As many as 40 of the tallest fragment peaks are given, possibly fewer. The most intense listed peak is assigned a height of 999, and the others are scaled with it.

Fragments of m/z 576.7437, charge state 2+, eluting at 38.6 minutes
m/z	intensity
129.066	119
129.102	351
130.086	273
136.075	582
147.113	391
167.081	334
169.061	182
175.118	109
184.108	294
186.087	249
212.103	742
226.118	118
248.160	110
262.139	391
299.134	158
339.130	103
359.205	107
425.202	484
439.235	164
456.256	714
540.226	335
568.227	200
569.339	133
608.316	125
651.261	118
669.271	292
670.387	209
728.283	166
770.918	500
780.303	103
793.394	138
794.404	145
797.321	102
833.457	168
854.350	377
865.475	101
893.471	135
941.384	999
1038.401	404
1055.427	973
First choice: PNSGQEDYDK (prob. 99%)
Modifications: none | Formula: C47H69N13O21 | Theoretical neutral mass: 1151.4731 Da | Bonds covered: 8 of 9 | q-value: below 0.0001 | Organism: Homo sapiens | Precursor neutral mass: 1151.473 Da | Cleavage: one end was not made by the enzyme
Peak identities: 129.10 y1-H2O, 130.09 y1-NH3, 136.08 Imm-Y, 147.11 y1, 184.11 a2, 186.09 int GQ, 212.10 b2, 262.14 y2, 299.13 b3, 339.13 b4-NH3, 425.20 y3, 540.23 y4, 568.23 precursor-NH3 2+, 651.26 y5-H2O, 669.27 y5, 728.28 b7, 780.30 y6-NH3, 854.35 y7, 941.38 y8, 1038.40 y9-NH3, 1055.43 y9

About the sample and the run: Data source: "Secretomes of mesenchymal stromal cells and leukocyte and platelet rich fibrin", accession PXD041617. The sample comes from Homo sapiens. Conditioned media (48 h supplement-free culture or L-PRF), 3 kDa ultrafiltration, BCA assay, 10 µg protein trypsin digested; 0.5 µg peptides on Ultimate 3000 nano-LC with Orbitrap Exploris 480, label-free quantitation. Recorded for this sample: material: L-PRF conditioned medium; extract: conditioned medium, 3 kDa ultrafiltration. Proteolytic enzyme: trypsin. Ion dissociation was performed by HCD.